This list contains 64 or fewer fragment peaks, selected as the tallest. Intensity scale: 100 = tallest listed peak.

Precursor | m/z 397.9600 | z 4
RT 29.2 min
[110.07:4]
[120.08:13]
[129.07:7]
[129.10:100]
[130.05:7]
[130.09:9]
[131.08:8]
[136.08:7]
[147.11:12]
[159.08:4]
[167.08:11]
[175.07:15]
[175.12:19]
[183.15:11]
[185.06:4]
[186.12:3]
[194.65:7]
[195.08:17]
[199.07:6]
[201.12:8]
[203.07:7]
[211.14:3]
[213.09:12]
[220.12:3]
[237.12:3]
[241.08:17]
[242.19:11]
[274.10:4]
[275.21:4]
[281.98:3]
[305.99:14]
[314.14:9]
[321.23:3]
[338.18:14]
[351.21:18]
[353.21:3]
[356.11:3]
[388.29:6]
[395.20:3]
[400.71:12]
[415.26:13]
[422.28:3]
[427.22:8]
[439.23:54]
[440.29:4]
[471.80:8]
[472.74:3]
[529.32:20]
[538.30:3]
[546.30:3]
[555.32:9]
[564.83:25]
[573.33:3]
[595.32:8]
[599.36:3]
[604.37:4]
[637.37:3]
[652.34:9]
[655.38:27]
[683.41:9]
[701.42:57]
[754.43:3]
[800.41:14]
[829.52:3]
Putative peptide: EEDSAN[+0.9840]LKPSELKK, 0.90
PTMs: deamidation on N6
Theoretical neutral mass: 1587.7992 Da
Organism: Homo sapiens
Order taken from the database: E1-S4, S10-E11
Assignments: 147.11 [y1] | 275.21 [y2] | 388.29 [y3] | 194.65 [y3 2+] | 604.37 [y5] | 701.42 [y6] | 351.21 [y6 2+] | 829.52 [y7] | 415.26 [y7 2+] | 471.80 [y8 2+] | 529.32 [y9 2+] | 353.21 [y9 3+] | 564.83 [y10 2+] | 129.10 [y1-H2O] | 130.09 [y1-NH3] | 683.41 [y6-H2O] | 241.08 [b2-H2O] | 356.11 [b3-H2O] | 274.10 [int DSA] | 314.14 [int PSE] | 427.22 [int PSEL] | 555.32 [int PSELK]

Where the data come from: Taxon: Homo sapiens. The peptides come from proteins digested with trypsin. Fragmentation | HCD.